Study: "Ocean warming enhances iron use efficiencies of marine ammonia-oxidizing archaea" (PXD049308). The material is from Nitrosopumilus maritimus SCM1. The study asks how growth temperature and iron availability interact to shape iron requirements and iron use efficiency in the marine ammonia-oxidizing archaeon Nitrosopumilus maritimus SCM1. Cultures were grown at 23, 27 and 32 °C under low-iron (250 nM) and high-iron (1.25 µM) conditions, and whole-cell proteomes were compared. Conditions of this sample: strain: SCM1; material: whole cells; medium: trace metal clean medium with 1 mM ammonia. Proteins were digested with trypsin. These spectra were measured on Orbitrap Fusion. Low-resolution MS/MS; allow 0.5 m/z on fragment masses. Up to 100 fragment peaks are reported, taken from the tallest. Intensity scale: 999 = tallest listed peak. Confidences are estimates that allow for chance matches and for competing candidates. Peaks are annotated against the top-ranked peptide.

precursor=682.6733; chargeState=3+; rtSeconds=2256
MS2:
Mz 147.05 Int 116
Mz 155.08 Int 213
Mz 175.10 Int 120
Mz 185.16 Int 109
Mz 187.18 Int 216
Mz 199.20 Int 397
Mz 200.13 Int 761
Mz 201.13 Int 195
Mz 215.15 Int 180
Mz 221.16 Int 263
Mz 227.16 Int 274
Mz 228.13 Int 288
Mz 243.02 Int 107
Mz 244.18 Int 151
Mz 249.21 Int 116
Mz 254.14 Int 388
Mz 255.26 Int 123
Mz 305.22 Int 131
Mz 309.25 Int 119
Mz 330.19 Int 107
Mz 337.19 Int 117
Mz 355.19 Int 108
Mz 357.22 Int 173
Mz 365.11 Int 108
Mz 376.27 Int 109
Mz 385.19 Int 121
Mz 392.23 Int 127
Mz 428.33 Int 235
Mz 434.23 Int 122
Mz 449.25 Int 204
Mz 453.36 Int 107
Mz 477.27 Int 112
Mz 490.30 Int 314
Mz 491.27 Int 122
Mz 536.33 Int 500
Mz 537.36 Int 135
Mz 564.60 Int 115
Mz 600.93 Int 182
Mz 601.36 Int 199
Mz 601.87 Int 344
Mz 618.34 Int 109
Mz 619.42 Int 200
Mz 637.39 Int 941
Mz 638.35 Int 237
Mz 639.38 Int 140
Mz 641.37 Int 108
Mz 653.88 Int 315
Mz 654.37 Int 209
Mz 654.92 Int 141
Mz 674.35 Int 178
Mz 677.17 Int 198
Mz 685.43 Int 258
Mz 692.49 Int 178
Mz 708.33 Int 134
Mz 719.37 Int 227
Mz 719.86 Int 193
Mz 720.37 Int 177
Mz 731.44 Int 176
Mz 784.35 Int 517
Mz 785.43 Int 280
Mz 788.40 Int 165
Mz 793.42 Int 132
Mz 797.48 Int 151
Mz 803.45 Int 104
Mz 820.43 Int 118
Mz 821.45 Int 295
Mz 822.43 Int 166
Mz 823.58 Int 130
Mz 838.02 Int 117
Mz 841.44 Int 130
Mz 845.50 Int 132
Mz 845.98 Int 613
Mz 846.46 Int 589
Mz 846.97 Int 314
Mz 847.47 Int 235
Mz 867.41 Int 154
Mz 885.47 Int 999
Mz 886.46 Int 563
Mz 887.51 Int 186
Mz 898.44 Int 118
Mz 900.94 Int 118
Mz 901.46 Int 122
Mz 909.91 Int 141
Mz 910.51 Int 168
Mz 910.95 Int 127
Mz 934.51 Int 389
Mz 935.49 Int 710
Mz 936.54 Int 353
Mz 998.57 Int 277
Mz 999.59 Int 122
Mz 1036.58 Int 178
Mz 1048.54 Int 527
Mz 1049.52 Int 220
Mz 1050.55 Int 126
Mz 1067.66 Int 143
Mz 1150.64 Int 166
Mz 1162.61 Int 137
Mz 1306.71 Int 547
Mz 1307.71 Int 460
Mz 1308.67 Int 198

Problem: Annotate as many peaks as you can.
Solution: y1+ (147.05), y2-NH3+ (187.18), a2+ (200.13), b2+ (228.13), y3+ (305.22), b6++ (337.19), y4+ (392.23), y5+ (449.25), y6+ (536.33), y6+ 13C (537.36), y7+ (637.39), y7+ 13C (638.35), y8+ (784.35), y8+ 13C (785.43), b7+ (788.40), y9+ (885.47), y9+ 13C (886.46), y17++ (909.91), b8+ (935.49), b8+ 13C (936.54), y10+ (998.57), y10+ 13C (999.59), b9+ (1048.54), b9+ 13C (1049.52)

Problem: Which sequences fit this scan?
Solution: NIDSDKDFLITFTSGSTGK [confident]

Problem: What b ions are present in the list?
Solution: b2, b6, b7, b8 and b9.

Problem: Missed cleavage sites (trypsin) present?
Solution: 1 missed: after K6.

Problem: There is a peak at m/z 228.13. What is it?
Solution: The ion b2+ accounts for m/z 228.13: the first 2 residues (NI), charge 1+.

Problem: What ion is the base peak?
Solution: Ion y9+ is the peak at m/z 885.47: the last 9 residues (TFTSGSTGK), charge 1+.